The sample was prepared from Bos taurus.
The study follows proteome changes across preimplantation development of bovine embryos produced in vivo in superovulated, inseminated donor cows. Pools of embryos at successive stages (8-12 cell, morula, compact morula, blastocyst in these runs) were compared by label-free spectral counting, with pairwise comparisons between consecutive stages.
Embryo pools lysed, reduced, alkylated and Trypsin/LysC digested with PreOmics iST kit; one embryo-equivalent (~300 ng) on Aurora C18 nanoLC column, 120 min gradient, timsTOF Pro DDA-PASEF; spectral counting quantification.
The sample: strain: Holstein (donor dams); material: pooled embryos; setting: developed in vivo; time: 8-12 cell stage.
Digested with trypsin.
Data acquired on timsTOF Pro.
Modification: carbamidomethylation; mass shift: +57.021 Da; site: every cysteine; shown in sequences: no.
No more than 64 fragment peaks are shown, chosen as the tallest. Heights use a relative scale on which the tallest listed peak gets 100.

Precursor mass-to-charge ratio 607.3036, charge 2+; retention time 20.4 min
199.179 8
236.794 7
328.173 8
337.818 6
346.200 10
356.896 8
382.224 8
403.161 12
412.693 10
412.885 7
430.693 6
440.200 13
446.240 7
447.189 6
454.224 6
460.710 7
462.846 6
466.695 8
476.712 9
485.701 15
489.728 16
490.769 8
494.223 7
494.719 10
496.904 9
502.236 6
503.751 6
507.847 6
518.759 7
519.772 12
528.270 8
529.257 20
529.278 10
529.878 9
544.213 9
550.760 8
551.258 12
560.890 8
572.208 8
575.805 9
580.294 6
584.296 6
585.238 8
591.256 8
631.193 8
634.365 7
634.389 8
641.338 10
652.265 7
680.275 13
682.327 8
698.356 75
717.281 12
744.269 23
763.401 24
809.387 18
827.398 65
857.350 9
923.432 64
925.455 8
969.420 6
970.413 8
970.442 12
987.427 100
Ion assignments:
mz,ion
641.338,y5
698.356,y6
827.398,y7
987.427,y8
494.223,y8++
550.760,y9++
970.442,b8
634.365,y6-CH4SO
763.401,y7-CH4SO
809.387,y7-H2O
923.432,y8-CH4SO
969.420,y8-H2O
970.413,y8-NH3
485.701,y8-NH3++
518.759,y9-CH4SO++
476.712,b8-H2O++
199.179,a2
403.161,internal LCE
447.189,internal EGLM[Oxidation]
Peptide call: LLCEGLM[Oxidation]HPK, confident, 99%
Modified residues: oxidation on M7 | Chemical formula: C52H88N14O15S2 | Theoretical neutral mass: 1212.5995 Da | Mass error: -5.6 ppm | Share of listed intensity explained: 53% | Bonds covered: 6 of 9 | Taxon: Bos taurus | Neutral mass: 1212.593 Da